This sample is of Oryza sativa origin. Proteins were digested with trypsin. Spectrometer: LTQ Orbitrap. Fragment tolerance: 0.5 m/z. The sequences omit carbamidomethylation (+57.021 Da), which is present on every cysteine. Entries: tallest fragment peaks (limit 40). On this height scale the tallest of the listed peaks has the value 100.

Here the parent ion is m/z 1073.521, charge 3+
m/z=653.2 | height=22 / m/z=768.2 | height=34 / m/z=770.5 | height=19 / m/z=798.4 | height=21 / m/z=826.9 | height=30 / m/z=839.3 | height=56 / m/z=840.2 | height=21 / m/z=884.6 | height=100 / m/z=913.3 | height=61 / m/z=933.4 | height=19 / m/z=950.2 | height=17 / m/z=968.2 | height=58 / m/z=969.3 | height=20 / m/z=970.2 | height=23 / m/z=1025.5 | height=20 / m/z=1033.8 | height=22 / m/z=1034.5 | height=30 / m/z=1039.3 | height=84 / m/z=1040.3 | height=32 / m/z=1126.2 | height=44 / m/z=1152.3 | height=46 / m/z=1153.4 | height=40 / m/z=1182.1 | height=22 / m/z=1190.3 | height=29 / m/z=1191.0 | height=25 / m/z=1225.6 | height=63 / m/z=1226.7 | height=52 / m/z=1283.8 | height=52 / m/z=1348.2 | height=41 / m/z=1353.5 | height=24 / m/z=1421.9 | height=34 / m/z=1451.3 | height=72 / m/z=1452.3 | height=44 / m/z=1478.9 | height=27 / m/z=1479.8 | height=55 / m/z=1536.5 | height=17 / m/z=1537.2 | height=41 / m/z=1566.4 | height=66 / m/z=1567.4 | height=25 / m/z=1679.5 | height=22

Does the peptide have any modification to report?
No.

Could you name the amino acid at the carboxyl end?
Lysine, symbol K.

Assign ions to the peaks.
{"653.2": "y5", "768.2": "y6 +D", "839.3": "y7 +A", "968.2": "y8 +E", "1039.3": "y9 +A", "1152.3": "y10 +L", "1566.4": "y14", "1679.5": "y15 +L", "933.4": "y16++ +W", "798.4": "b7", "913.3": "b8 +D", "1225.6": "b11 +QAI", "1353.5": "b12 +Q", "770.5": "b13++ +W", "826.9": "b14++ +L", "884.6": "b15++ +D", "970.2": "b17++ +GN", "1034.5": "b18++ +Q", "1126.2": "b20++ +LA", "1190.3": "b21++ +E", "1283.8": "b23++ +AD", "1348.2": "b24++ +E", "1421.9": "b25++ +F", "1478.9": "b26++ +D", "950.2": "y8-H2O", "1182.1": "b21-NH3++ or b21-H2O++", "1536.5": "b27++ or y27-H2O++", "969.3": "y8 iso1", "1040.3": "y9 iso1", "1226.7": "b11 iso1", "1567.4": "y14 iso1"}

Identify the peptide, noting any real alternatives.
1) KKIEDAIDQAIQWLDGNQLAEADEFDDK - 0.99